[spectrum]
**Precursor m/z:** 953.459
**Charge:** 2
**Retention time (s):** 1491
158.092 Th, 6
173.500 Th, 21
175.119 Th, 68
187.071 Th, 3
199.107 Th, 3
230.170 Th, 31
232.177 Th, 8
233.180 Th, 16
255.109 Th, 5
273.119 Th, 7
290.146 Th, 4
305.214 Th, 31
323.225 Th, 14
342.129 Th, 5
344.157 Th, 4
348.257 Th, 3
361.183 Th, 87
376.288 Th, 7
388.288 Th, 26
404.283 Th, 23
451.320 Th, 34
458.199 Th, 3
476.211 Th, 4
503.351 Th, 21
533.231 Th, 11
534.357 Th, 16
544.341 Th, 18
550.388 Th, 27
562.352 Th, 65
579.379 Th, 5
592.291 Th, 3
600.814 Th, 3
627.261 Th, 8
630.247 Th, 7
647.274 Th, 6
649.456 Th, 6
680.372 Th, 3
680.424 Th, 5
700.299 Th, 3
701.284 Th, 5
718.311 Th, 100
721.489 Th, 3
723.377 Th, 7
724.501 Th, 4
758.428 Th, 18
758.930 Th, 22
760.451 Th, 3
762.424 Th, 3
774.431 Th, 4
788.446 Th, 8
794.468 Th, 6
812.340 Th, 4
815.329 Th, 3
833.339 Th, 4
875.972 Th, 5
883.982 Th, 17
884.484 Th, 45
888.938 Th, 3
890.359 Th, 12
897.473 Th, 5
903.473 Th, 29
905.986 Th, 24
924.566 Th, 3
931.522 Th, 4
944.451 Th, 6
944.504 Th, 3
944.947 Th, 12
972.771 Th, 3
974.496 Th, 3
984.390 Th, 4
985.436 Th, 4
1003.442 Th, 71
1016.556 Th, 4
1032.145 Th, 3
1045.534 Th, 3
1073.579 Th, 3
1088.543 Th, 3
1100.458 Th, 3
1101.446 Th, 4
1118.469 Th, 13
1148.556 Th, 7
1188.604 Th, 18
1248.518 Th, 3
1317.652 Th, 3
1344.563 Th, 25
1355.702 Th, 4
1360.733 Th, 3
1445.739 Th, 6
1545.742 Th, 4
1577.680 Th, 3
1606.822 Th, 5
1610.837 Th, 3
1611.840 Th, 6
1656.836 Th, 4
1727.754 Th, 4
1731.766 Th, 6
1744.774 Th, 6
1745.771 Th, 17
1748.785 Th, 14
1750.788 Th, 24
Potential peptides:
  (+42.01)-SK(+304.21)PEDLGDANGDADR - confident, 99%
Explained intensity: 55% | Bonds covered: 13 of 14 | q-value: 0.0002 | From protein: Acyl-coenzyme A thioesterase 8 (Acot8, Q8VHK0) | Position in protein: 2-16 | Neutral mass: 1904.903 Da | Order not fixed by the main ion series: P3-E4
Fragment ions: 158.092 is y1-17 | 175.119 is y1 | 187.071 is int DA | 273.119 is y2-17 | 290.146 is y2 | 305.214 is tag ion | 342.129 is int PED | 344.157 is y3-17 | 361.183 is y3 | 458.199 is y4-18 | 476.211 is y4 | 533.231 is y5 | 534.357 is a2 | 544.341 is b2-18 | 562.352 is b2 | 627.261 is int PEDLGD | 630.247 is y6-17 | 647.274 is y6 | 700.299 is y7-18 | 701.284 is y7-17 | 718.311 is y7 | 760.451 is a4 | 774.431 is int K(+304.21)PED | 788.446 is b4 | 815.329 is y8-18 | 833.339 is y8 | 888.938 is y14^2 | 890.359 is y9 | 903.473 is b5 | 944.451 is parent-18^2 | 944.947 is parent-17^2 | 985.436 is y10-18 | 1003.442 is y10 | 1016.556 is b6 | 1073.579 is b7 | 1100.458 is y11-18 | 1101.446 is y11-17 | 1118.469 is y11 | 1188.604 is b8 | 1344.563 is y13 | 1545.742 is b12

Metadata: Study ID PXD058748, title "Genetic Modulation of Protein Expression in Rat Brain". Sample source (organism): Rattus norvegicus. The peptides result from digestion with trypsin. Acquired on Orbitrap Fusion with HCD.